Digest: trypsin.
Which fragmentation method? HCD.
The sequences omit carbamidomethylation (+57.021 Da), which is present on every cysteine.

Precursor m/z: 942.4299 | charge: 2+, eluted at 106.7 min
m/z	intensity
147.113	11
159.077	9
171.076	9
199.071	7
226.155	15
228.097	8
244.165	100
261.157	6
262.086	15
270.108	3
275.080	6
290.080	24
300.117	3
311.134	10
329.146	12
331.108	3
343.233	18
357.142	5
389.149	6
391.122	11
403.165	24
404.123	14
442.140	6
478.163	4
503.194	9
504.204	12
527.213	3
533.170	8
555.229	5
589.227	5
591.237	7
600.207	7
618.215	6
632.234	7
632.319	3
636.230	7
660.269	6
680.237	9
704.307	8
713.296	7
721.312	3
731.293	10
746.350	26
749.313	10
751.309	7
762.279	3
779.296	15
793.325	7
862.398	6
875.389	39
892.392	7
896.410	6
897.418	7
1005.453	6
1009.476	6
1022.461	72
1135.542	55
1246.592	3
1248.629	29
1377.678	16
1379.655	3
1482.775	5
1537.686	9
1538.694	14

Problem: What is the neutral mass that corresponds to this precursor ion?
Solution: Result 1882.845 Da; calc: (m/z − 1.00728) × 2.

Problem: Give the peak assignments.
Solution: 147.113: y1 +K | 244.165: y2 +P | 343.233: y3 +V | 746.350: y6 +NCE | 875.389: y7 +E | 1022.461: y8 +F | 1135.542: y9 +L | 1248.629: y10 +L | 1377.678: y11 +E | 159.077: b2 +AS | 636.230: b6 | 749.313: b7 +L | 862.398: b8 +L | 226.155: y2-H2O | 228.097: b3-H2O | 329.146: b4-H2O | 618.215: b6-H2O | 262.086: int TC | 275.080: int NC | 290.080: int CE | 389.149: int CEV | 403.165: int CEL | 404.123: int ENC | 478.163: int STCE | 503.194: int NCEV | 533.170: int ENCE

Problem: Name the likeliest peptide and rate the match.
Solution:
  ASSTCELLFENCEVPK [near certain, 99%]

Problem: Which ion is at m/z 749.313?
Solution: Ion: b7. m/z: 749.313. Corresponds to the first 7 residues (ASSTCEL), charge 1+.